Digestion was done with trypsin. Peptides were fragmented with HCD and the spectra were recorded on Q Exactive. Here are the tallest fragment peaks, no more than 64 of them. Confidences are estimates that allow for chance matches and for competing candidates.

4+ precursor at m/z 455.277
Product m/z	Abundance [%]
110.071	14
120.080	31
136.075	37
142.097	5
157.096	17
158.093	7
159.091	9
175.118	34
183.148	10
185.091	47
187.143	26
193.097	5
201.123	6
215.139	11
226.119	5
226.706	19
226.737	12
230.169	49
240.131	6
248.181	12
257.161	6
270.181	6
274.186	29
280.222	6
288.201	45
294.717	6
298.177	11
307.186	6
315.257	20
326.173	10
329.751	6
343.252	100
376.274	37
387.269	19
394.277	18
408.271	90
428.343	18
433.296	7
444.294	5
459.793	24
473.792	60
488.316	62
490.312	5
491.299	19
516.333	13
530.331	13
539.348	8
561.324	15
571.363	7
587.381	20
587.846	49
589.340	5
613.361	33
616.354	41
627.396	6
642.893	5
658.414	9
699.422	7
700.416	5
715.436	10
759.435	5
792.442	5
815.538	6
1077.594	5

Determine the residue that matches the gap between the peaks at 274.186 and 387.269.
Delta = 113.083; match: leucine or isoleucine (L/I) (residue mass 113.084).

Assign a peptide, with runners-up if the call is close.
(tmt)-K(tmt)VEMLDGVTIVR [99%]

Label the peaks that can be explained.
158.093 -> y1-17; 175.118 -> y1; 230.169 -> intact tag; 257.161 -> y2-17; 274.186 -> y2; 387.269 -> y3; 408.271 -> b3^2+; 473.792 -> b4^2+; 488.316 -> y4; 530.331 -> b5^2+; 587.381 -> y5; 587.846 -> b6^2+; 616.354 -> b7^2+; 759.435 -> y7; 815.538 -> b3

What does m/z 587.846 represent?
m/z: 587.846 | Ion: b6^2+ | Description: the first 6 residues (KVEMLD), charge 2+

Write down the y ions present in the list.
y1, y2, y3, y4, y5 and y7.

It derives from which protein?
Large ribosomal subunit protein uL6z/uL6y (RPL9B, P49209), residues 128 to 139; it is shared, with other genes numbering 5.